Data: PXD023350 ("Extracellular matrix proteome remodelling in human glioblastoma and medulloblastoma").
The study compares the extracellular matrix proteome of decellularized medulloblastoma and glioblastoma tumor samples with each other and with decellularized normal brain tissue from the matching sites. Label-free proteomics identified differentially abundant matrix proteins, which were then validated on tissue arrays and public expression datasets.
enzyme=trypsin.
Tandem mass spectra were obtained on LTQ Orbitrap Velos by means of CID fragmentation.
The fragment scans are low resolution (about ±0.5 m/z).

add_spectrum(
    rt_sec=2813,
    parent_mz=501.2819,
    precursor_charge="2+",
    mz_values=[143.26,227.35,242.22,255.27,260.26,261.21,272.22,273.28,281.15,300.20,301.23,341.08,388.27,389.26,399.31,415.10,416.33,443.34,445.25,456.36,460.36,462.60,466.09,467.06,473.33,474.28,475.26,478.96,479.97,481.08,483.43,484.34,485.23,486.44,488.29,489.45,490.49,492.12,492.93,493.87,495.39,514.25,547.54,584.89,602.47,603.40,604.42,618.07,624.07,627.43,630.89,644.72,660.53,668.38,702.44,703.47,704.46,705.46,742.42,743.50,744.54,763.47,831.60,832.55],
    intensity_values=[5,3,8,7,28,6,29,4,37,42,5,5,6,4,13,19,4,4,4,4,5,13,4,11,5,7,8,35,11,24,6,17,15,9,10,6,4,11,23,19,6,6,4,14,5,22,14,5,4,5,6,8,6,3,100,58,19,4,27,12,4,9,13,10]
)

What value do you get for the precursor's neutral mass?
Evaluating 2 × (m/z − 1.00728) gives 1000.549 Da.

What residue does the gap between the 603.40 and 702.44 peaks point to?
The match is valine (V): gap 99.04, residue mass 99.07.

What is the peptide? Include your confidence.
(+57.02)-LEVDIDIK
Probability correct: 0.85

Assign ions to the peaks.
| m/z | ion |
|---|---|
| 260.26 | y2 |
| 488.29 | y4 |
| 603.40 | y5 |
| 702.44 | y6 |
| 831.60 | y7 |
| 300.20 | b2 |
| 399.31 | b3 |
| 514.25 | b4 |
| 627.43 | b5 |
| 742.42 | b6 |
| 242.22 | y2-18 |
| 143.26 | a1 |
| 272.22 | a2 |
| 703.47 | y6 M+1 |
| 743.50 | b6 M+1 |

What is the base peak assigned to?
The ion observed at m/z 702.44 is y6. It represents the last 6 residues (VDIDIK), charge 1+.

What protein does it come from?
Fibrinogen alpha chain (FGA, P02671), residues 169 to 176.

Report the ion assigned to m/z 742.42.
m/z 742.42 = b6; the first 6 residues (LEVDID), charge 1+.